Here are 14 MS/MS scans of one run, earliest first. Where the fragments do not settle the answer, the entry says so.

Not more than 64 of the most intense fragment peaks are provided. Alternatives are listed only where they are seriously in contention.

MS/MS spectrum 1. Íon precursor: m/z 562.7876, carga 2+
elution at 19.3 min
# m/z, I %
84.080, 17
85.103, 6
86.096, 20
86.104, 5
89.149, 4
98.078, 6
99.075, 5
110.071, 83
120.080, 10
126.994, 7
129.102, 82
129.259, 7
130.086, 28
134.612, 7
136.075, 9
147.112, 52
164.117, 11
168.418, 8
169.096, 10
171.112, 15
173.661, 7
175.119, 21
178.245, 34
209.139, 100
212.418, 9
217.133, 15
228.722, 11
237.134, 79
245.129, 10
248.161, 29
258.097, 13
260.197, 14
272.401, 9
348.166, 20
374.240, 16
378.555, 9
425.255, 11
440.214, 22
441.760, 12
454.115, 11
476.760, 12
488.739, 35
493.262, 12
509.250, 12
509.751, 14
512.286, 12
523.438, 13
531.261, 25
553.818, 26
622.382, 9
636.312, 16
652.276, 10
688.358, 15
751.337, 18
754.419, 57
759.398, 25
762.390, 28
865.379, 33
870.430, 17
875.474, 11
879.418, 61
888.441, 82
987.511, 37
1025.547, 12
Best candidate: HVEAAQN(deam)NLK (probable)
Assignments: 147.11 y(1) | 260.20 y(2) | 374.24 y(3) | 688.36 y(6) | 759.40 y(7) | 888.44 y(8) | 987.51 y(9) | 237.13 b(2) | 636.31 b(6) | 751.34 b(7) | 865.38 b(8) | 129.10 y(1)-H2O | 130.09 y(1)-NH3 | 870.43 y(8)-H2O | 348.17 b(3)-H2O | 209.14 a(2) | 84.08 Imm-K-NH3 | 86.10 Imm-L/I | 110.07 Imm-H

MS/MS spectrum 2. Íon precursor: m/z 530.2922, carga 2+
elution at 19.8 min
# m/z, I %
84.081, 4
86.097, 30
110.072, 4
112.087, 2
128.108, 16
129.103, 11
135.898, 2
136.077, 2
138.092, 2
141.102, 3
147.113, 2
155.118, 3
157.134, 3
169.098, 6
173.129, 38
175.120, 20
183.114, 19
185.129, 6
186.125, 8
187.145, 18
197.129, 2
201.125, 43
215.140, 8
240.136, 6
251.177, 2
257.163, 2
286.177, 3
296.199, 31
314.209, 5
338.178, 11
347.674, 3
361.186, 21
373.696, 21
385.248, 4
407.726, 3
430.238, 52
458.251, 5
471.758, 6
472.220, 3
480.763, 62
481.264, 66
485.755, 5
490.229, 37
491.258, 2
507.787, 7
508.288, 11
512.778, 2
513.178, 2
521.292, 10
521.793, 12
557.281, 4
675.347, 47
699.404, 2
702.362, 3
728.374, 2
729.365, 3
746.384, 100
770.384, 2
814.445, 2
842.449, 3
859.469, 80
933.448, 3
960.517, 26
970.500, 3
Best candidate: VTLAK(cam)EGER (favoured)
Assignments: 175.12 y(1) | 361.19 y(3) | 490.23 y(4) | 675.35 y(5) | 338.18 y(5)++ | 746.38 y(6) | 373.70 y(6)++ | 859.47 y(7) | 430.24 y(7)++ | 960.52 y(8) | 480.76 y(8)++ | 201.13 b(2) | 314.21 b(3) | 385.25 b(4) | 699.40 b(6) | 472.22 y(4)-H2O | 728.37 y(6)-H2O | 729.37 y(6)-NH3 | 842.45 y(7)-NH3 | 471.76 y(8)-H2O++ | 183.11 b(2)-H2O | 296.20 b(3)-H2O | 173.13 a(2) | 521.29 precursor-H2O++ | 157.13 int(LA-CO) | 185.13 int(LA) | 187.15 int(TL-CO) | 197.13 int(TL-H2O) | 215.14 int(TL) | 257.16 int(AK(cam)) | 286.18 int(TLA) | 86.10 Imm-L/I | 112.09 Imm-R-NH3 | 481.26 y(8)++ 13C | 521.79 precursor-H2O++ 13C

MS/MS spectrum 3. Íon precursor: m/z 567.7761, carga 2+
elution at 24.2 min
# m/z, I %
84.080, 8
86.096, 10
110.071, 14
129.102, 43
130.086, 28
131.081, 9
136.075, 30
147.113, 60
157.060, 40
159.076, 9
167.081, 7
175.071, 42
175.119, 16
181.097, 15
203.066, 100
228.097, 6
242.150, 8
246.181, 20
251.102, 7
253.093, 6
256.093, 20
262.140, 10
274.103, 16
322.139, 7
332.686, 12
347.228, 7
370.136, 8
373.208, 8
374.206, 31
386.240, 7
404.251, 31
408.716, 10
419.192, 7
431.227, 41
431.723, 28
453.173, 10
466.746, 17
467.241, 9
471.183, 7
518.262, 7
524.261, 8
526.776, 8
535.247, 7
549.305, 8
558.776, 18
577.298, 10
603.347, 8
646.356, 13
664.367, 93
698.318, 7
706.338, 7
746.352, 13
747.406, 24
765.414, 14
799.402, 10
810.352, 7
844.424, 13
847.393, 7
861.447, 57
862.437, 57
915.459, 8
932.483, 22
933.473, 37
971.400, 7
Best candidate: SDANT(-h2o)PYGTVK (probable)
Assignments: 147.11 y(1) | 246.18 y(2) | 347.23 y(3) | 404.25 y(4) | 664.37 y(6) | 332.69 y(6)++ | 747.41 y(7) | 374.21 y(7)++ | 861.45 y(8) | 431.23 y(8)++ | 932.48 y(9) | 466.75 y(9)++ | 524.26 y(10)++ | 203.07 b(2) | 274.10 b(3) | 471.18 b(5) | 129.10 y(1)-H2O | 130.09 y(1)-NH3 | 386.24 y(4)-H2O | 549.31 y(5)-H2O | 646.36 y(6)-H2O | 844.42 y(8)-NH3 | 915.46 y(9)-NH3 | 256.09 b(3)-H2O | 370.14 b(4)-H2O | 453.17 b(5)-H2O | 175.07 a(2) | 131.08 int(GT-CO) | 159.08 int(GT) | 181.10 int(T(-h2o)P) | 322.14 int(YGT) | 419.19 int(PYGT) | 518.26 int(PYGTV) | 84.08 Imm-K-NH3 | 136.08 Imm-Y

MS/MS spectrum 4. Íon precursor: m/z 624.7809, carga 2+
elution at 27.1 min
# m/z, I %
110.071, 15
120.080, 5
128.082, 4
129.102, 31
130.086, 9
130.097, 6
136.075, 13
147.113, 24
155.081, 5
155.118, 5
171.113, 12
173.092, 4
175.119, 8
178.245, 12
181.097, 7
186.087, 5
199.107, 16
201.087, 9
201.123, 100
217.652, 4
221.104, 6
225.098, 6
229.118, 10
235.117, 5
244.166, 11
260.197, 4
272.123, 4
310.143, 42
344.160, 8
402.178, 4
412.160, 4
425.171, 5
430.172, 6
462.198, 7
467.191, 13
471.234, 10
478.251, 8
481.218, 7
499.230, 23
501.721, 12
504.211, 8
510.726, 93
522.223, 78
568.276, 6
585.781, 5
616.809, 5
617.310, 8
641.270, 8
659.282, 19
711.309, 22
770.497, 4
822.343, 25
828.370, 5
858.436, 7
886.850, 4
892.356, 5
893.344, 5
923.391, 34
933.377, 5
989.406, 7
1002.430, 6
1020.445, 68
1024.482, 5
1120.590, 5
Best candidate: DLPTYHPDM(diox)K (probable)
Assignments: 147.11 y(1) | 310.14 y(2) | 425.17 y(3) | 522.22 y(4) | 659.28 y(5) | 822.34 y(6) | 923.39 y(7) | 462.20 y(7)++ | 1020.45 y(8) | 510.73 y(8)++ | 229.12 b(2) | 129.10 y(1)-H2O | 130.09 y(1)-NH3 | 504.21 y(4)-H2O | 641.27 y(5)-H2O | 1002.43 y(8)-H2O | 501.72 y(8)-H2O++ | 201.12 a(2) | 171.11 int(PT-CO) | 181.10 int(PT-H2O) | 199.11 int(PT) | 235.12 int(HP) | 402.18 int(TYH) | 499.23 int(PTYH) | 711.31 int(PTYHPD) | 110.07 Imm-H | 136.08 Imm-Y

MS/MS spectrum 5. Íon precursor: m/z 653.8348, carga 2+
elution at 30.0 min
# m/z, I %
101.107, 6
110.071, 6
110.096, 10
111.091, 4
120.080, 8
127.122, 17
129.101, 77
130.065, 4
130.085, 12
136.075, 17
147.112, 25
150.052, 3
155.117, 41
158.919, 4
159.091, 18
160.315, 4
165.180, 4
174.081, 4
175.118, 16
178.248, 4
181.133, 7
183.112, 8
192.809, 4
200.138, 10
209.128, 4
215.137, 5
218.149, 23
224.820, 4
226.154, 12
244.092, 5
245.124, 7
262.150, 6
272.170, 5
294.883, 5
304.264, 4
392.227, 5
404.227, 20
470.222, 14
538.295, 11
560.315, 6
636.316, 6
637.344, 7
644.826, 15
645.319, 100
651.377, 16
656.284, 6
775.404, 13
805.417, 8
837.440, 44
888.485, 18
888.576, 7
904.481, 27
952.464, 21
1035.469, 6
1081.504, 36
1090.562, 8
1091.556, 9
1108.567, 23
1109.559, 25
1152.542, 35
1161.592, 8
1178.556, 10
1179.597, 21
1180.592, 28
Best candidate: (+26)-KAEDGELYISR (favoured)
Assignments: 175.12 y(1) | 262.15 y(2) | 538.30 y(4) | 651.38 y(5) | 837.44 y(7) | 952.46 y(8) | 1081.50 y(9) | 1152.54 y(10) | 155.12 b(1) | 226.15 b(2) | 470.22 b(4) | 656.28 b(6) | 245.12 y(2)-NH3 | 209.13 b(2)-NH3 | 127.12 a(1) | 644.83 precursor-H2O++ | 645.32 precursor-NH3++ | 101.11 Imm-K | 136.08 Imm-Y

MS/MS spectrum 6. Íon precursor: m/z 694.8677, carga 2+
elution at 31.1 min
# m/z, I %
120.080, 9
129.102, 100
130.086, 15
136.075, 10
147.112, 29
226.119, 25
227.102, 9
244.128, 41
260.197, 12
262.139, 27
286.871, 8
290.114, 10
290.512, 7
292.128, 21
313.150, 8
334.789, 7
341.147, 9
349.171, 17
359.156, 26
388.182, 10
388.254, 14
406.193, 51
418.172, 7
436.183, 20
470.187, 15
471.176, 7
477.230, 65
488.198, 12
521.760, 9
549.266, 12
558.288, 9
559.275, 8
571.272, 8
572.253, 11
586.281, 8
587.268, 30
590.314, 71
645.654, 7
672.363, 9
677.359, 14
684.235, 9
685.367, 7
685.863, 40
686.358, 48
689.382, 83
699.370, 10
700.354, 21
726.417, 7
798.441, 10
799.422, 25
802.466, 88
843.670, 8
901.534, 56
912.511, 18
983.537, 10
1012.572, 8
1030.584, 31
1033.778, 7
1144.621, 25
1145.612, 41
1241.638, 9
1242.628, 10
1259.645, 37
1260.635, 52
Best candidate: KDDQ(deam)VIVLAGSDK (secure)
Assignments: 147.11 y(1) | 262.14 y(2) | 349.17 y(3) | 406.19 y(4) | 477.23 y(5) | 590.31 y(6) | 689.38 y(7) | 802.47 y(8) | 901.53 y(9) | 1030.58 y(10) | 1145.61 y(11) | 1260.64 y(12) | 244.13 b(2) | 359.16 b(3) | 488.20 b(4) | 587.27 b(5) | 700.35 b(6) | 799.42 b(7) | 912.51 b(8) | 983.54 b(9) | 1242.63 b(12) | 129.10 y(1)-H2O | 130.09 y(1)-NH3 | 388.18 y(4)-H2O | 672.36 y(7)-NH3 | 1012.57 y(10)-H2O | 226.12 b(2)-H2O | 227.10 b(2)-NH3 | 341.15 b(3)-H2O | 470.19 b(4)-H2O | 471.18 b(4)-NH3 | 559.28 a(5) | 685.86 precursor-H2O++ | 686.36 precursor-NH3++

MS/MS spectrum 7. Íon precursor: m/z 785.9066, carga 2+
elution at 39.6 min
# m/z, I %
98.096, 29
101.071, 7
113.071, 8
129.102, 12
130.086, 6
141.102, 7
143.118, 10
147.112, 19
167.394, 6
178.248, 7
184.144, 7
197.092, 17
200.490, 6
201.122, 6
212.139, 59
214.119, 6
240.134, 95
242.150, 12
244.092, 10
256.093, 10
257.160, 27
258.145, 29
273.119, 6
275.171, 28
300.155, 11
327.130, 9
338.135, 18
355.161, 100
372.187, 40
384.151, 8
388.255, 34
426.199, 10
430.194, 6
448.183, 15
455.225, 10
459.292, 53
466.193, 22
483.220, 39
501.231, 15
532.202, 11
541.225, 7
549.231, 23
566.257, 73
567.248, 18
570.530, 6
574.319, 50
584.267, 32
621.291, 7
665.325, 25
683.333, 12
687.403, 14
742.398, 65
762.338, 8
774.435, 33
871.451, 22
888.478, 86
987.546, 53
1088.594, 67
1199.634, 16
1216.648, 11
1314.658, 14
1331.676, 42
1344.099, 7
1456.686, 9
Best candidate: (+26)-VNDQTVNSIDALQK (favoured)
Assignments: 147.11 y(1) | 275.17 y(2) | 388.26 y(3) | 459.29 y(4) | 574.32 y(5) | 687.40 y(6) | 774.44 y(7) | 888.48 y(8) | 987.55 y(9) | 1088.59 y(10) | 1216.65 y(11) | 1331.68 y(12) | 240.13 b(2) | 355.16 b(3) | 483.22 b(4) | 584.27 b(5) | 683.33 b(6) | 129.10 y(1)-H2O | 130.09 y(1)-NH3 | 257.16 y(2)-H2O | 258.15 y(2)-NH3 | 871.45 y(8)-NH3 | 1199.63 y(11)-NH3 | 1314.66 y(12)-NH3 | 338.14 b(3)-NH3 | 466.19 b(4)-NH3 | 566.26 b(5)-H2O | 665.33 b(6)-H2O | 98.10 a(1) | 212.14 a(2) | 455.23 a(4) | 201.12 int(TV) | 214.12 int(VN) | 242.15 int(LQ) | 244.09 int(DQ) | 300.16 int(IDA) | 430.19 int(NSID) | 101.07 Imm-Q

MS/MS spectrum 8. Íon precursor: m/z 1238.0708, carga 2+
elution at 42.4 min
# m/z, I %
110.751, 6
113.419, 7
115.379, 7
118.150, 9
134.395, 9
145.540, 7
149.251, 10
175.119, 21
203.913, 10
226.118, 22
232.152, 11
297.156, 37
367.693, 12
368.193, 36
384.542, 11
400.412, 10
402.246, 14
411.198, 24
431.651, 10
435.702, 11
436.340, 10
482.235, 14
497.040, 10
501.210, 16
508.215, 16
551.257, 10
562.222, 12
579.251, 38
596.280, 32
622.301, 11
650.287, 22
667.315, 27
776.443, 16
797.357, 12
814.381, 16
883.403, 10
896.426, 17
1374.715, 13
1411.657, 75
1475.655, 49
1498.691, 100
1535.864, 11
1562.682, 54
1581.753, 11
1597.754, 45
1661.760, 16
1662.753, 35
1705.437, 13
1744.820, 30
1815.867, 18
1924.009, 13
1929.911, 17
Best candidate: APQANNAFVSPEM(ox)N(-nh3)NDFVQNLR (outside chance); else APQANNAFVSPEM(ox)NN(-nh3)DFVQNLR (outside chance)
The peaks do not settle the modification site.
Assignments (top candidate): 175.12 y(1) | 402.25 y(3) | 776.44 y(6) | 1475.66 y(12) | 1562.68 y(13) | 1661.76 y(14) | 297.16 b(3) | 368.19 b(4) | 482.24 b(5) | 596.28 b(6) | 667.32 b(7) | 814.38 b(8) | 1411.66 y(12)-CH4SO | 1498.69 y(13)-CH4SO | 1597.75 y(14)-CH4SO | 1744.82 y(15)-CH4SO | 1815.87 y(16)-CH4SO | 1929.91 y(17)-CH4SO | 579.25 b(6)-NH3 | 650.29 b(7)-NH3 | 797.36 b(8)-NH3 | 896.43 b(9)-NH3 | 411.20 int(PQAN)

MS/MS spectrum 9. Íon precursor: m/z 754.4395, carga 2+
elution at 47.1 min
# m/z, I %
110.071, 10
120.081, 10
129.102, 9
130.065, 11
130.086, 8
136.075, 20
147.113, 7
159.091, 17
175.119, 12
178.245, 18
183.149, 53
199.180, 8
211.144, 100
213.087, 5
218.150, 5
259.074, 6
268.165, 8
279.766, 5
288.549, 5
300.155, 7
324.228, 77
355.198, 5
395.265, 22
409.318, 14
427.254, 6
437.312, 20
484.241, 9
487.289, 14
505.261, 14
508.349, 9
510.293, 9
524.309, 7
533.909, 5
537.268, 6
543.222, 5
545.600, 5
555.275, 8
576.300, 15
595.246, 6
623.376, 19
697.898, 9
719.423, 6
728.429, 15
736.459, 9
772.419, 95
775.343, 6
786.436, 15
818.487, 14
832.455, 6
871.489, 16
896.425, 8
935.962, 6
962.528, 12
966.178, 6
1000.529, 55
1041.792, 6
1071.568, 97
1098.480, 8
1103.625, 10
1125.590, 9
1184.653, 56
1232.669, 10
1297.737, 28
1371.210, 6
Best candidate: unassigned

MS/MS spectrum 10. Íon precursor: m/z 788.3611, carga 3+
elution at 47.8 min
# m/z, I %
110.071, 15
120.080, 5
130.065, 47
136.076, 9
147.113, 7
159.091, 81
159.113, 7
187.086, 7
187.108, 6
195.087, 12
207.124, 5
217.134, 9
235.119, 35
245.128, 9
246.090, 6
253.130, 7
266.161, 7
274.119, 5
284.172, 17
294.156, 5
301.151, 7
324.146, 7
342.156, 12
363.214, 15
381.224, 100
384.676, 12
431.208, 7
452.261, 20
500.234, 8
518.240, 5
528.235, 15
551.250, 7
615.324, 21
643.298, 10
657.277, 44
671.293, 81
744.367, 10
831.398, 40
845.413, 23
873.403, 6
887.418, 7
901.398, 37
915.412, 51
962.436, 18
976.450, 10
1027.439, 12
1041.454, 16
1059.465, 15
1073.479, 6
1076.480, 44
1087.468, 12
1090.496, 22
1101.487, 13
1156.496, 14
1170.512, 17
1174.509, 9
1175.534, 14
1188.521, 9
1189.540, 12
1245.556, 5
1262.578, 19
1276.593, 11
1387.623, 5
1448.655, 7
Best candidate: HGFWE(me)PFWSVNMSEYAPHK (probable)
Assignments: 147.11 y(1) | 284.17 y(2) | 381.22 y(3) | 452.26 y(4) | 615.32 y(5) | 744.37 y(6) | 831.40 y(7) | 962.44 y(8) | 1076.48 y(9) | 1262.58 y(11) | 1448.66 y(12) | 195.09 b(2) | 342.16 b(3) | 528.24 b(4) | 671.29 b(5) | 384.68 b(6)++ | 915.41 b(7) | 1101.49 b(8) | 551.25 b(8)++ | 1188.52 b(9) | 266.16 y(2)-H2O | 363.21 y(3)-H2O | 1059.47 y(9)-NH3 | 1245.56 y(11)-NH3 | 324.15 b(3)-H2O | 1170.51 b(9)-H2O | 643.30 a(5) | 887.42 a(7) | 159.11 int(SV-CO) | 187.11 int(SV) | 207.12 int(PH-CO) | 217.13 int(PF-CO) | 235.12 int(PH) | 245.13 int(PF) | 246.09 int(NM) | 274.12 int(WS) | 301.15 int(SVN) | 431.21 int(PFW) | 518.24 int(PFWS) | 110.07 Imm-H | 120.08 Imm-F | 136.08 Imm-Y | 159.09 Imm-W

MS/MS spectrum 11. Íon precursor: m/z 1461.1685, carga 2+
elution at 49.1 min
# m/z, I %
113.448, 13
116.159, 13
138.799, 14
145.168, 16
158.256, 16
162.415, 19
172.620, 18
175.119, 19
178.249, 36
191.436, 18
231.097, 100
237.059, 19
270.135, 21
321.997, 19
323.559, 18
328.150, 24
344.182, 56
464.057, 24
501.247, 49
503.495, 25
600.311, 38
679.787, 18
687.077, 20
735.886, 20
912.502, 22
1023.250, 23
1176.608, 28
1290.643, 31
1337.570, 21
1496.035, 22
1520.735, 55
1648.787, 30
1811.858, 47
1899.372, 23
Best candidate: TEIMPTEGSYYQTENTYQALVYYR picked at isotope +1 (probable)
Assignments: 175.12 y(1) | 501.25 y(3) | 600.31 y(4) | 912.50 y(7) | 1176.61 y(9) | 1290.64 y(10) | 1520.74 y(12) | 1648.79 y(13) | 1811.86 y(14) | 231.10 b(2) | 344.18 b(3) | 328.15 int(PTE)

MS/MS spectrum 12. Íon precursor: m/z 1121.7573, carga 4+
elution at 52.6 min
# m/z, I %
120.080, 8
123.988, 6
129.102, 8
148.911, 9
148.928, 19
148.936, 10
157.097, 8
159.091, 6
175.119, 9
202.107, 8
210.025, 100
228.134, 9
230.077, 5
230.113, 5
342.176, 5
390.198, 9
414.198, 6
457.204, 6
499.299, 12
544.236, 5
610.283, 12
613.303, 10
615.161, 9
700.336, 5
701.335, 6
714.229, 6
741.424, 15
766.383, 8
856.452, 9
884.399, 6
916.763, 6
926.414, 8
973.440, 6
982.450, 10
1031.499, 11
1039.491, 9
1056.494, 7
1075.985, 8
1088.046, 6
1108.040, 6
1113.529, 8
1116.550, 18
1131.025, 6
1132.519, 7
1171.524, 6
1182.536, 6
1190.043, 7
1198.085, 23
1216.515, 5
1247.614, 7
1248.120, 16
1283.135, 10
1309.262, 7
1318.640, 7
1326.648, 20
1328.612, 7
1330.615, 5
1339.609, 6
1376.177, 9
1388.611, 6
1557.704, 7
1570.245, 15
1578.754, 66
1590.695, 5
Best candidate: VGANDSPTSQVDNDNKYW(diox)IAQGQAMFNLSNM(ox)LC(cam)GYNEKR (outside chance); else VGANDSPTSQVDNDNKYW(diox)IAQGQAM(ox)FNLSNMLC(cam)GYNEKR (outside chance); else VGANDSPTSQVDNDNKYWIAQGQAM(diox)FNLSNM(ox)LC(cam)GYNEKR (outside chance)
The peaks do not settle the modification site.
Assignments (top candidate): 175.12 y(1) | 766.38 y(6) | 926.41 y(7) | 1039.49 y(8) | 982.45 y(16)++ | 157.10 b(2) | 228.13 b(3) | 342.18 b(4) | 457.20 b(5) | 544.24 b(6) | 1056.49 b(11) | 1171.52 b(12) | 973.44 y(16)-H2O++ | 129.10 a(2) | 120.08 Imm-F | 159.09 Imm-W

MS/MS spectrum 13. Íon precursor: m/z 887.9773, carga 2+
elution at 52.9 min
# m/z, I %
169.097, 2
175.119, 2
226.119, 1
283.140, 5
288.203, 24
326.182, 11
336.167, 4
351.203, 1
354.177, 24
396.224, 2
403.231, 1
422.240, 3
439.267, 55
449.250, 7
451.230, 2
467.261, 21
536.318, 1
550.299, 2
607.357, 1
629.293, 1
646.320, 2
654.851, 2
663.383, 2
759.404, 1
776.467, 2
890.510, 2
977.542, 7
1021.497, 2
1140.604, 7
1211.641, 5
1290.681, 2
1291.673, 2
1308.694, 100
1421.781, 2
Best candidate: KN(-nh3)GAIPAYSNLIFDLR (uncertain)
Assignments: 175.12 y(1) | 288.20 y(2) | 403.23 y(3) | 550.30 y(4) | 663.38 y(5) | 776.47 y(6) | 890.51 y(7) | 977.54 y(8) | 1140.60 y(9) | 1211.64 y(10) | 1308.69 y(11) | 654.85 y(11)++ | 1421.78 y(12) | 226.12 b(2) | 283.14 b(3) | 354.18 b(4) | 467.26 b(5) | 1290.68 y(11)-H2O | 1291.67 y(11)-NH3 | 336.17 b(4)-H2O | 449.25 b(5)-H2O | 326.18 a(4) | 439.27 a(5) | 169.10 int(PA) | 646.32 int(PAYSNL)

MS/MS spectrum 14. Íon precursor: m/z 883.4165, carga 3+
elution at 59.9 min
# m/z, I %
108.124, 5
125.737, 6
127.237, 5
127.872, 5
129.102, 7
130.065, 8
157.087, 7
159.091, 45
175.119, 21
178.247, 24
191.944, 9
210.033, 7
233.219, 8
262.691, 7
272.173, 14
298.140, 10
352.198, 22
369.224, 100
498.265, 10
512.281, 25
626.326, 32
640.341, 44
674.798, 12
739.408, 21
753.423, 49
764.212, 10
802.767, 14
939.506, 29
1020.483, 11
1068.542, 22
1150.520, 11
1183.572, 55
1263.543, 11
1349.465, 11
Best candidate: WTDKVM(ox)ELMDTVDEWIQE(me)PPR (outside chance); else WTDKVMELM(ox)DTVDEWIQE(me)PPR (outside chance); else W(ox)TDKVMELMDTVDEWIQE(me)PPR (outside chance)
The peaks do not settle the modification site.
Assignments (top candidate): 175.12 y(1) | 272.17 y(2) | 369.22 y(3) | 512.28 y(4) | 640.34 y(5) | 753.42 y(6) | 939.51 y(7) | 1068.54 y(8) | 1183.57 y(9) | 1150.52 b(9) | 352.20 y(3)-NH3 | 674.80 b(11)-H2O++ | 159.09 Imm-W

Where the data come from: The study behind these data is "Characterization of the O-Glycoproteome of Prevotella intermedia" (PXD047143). The specimen is from Prevotella intermedia ATCC 25611 = DSM 20706. Proteolysis: trypsin. The instrument used was Orbitrap Fusion Lumos.